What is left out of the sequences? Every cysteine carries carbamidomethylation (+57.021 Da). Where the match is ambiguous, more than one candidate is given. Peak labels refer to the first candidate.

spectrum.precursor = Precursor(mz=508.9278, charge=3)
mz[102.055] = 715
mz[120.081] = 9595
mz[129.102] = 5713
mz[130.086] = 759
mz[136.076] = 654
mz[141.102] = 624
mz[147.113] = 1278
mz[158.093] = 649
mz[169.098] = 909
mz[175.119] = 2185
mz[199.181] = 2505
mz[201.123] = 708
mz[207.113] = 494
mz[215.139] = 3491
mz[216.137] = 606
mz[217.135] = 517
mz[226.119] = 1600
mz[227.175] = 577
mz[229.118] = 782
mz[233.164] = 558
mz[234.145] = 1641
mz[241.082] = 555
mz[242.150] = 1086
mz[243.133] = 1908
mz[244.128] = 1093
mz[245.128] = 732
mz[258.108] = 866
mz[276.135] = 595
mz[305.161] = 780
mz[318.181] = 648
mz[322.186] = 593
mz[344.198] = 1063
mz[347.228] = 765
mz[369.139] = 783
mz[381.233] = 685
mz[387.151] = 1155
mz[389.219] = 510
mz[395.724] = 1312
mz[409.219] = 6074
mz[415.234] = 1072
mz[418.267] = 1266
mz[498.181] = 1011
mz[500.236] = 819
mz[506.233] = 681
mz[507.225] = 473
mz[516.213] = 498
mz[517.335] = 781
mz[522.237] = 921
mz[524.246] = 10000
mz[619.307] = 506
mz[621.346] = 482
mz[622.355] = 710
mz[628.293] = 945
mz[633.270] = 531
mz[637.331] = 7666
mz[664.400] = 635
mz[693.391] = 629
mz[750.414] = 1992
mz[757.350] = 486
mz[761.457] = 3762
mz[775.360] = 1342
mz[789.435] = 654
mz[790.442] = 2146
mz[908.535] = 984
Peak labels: [(175.119, "y1"), (322.186, "y2"), (409.219, "y3"), (524.246, "y4"), (637.331, "y5"), (750.414, "y6"), (242.150, "b2"), (500.236, "b4"), (628.293, "b6"), (775.360, "b7"), (158.093, "y1-NH3"), (305.161, "y2-NH3"), (506.233, "y4-H2O"), (507.225, "y4-NH3"), (757.350, "b7-H2O"), (199.181, "internal-LI-CO"), (201.123, "internal-ID-CO"), (227.175, "internal-LI"), (229.118, "internal-ID"), (258.108, "internal-QE"), (276.135, "internal-AGF"), (318.181, "internal-GFL"), (369.139, "internal-QEE-H2O"), (387.151, "internal-QEE"), (389.219, "internal-AGFL"), (102.055, "immonium E"), (120.081, "immonium F")]
Leading candidate: IQEEAGFLIDSFR
Assignment confidence: confident, 99%
Alternatives: -
Elemental formula: C69H105N17O22 | Theoretical neutral mass: 1523.7620 Da | Mass error: -0.3 ppm | Explained intensity: 56% | Stretches of unproven order: I1-Q2, A5-G6

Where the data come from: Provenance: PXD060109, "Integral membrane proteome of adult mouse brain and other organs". The sample derives from Mus musculus. Recorded for this sample: genotype: wild type; material: kidney; extract: integral membrane fraction (carbonate-extracted); time: adult. Peptides were produced with trypsin as the protease.